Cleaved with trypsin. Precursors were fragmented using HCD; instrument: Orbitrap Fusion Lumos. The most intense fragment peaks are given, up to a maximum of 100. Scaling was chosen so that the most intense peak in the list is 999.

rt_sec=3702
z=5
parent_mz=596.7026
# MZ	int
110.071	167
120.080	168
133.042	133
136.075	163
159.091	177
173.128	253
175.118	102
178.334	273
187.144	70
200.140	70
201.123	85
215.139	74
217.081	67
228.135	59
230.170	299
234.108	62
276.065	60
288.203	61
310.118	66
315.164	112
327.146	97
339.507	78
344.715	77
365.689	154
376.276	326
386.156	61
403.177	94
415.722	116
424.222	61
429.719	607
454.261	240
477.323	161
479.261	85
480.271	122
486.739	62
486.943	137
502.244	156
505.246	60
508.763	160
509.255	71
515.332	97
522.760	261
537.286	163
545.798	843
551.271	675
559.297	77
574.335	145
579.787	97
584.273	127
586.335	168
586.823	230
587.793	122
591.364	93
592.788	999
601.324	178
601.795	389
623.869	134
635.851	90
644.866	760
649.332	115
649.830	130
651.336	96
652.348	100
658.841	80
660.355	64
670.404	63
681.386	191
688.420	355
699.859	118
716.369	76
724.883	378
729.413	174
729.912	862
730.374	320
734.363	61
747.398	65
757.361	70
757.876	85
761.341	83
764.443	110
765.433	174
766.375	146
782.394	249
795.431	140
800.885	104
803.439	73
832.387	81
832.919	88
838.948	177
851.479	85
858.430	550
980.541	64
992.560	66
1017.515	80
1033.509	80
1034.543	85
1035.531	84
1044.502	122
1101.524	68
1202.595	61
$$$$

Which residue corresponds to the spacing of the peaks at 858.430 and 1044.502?
The separation is 186.072, consistent with tryptophan (W) at residue mass 186.079.

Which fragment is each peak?
b8-H2O++ = 592.788 | y7++ = 545.798 | y9++ = 644.866 | b7++ = 551.271 | b5++ = 429.719 | b5 = 858.430 | b8++ = 601.795 | y10++ = 724.883 | y4 = 688.420 | y1 = 376.276 | b4 = 730.374 | whole tag = 230.170 | b6++ = 522.760 | y11++ = 782.394 | b2 = 454.261 | y8-NH3++ = 586.823 | b3 = 601.324 | immonium W = 159.091 | immonium F = 120.080 | y8-H2O++ = 586.335 | immonium H = 110.071 | y7-NH3++ = 537.286 | y2 = 477.323 | int VMRD = 502.244 | b4++ = 365.689 | b11++ = 766.375 | y3-NH3 = 574.335 | immonium C(cam) = 133.042 | b9-NH3++ = 649.830 | y6++ = 480.271 | b6 = 1044.502 | b10-H2O++ = 699.859 | b9-H2O++ = 649.332 | int MRD = 403.177 | y3 = 591.364 | y12++ = 832.919 | y4++ = 344.715 | y10-NH3++ = 716.369 | int TL = 215.139 | y5 = 803.439 | int TL-CO = 187.144 | b11-H2O++ = 757.361 | b7 = 1101.524 | int TD = 217.081 | y4-H2O = 670.404 | b8 = 1202.595 | int DC(+57.02) = 276.065

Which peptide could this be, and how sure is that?
(+229.16)-SHFEQWGTLTDC(+57.02)VVMRDPNTK(+229.16)
How sure: secure, 99%

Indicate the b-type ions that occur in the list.
b2, b3, b4, b5, b6, b7, b8 and b11.

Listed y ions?
y1, y2, y3, y4, y5, y6, y7, y9, y10, y11 and y12.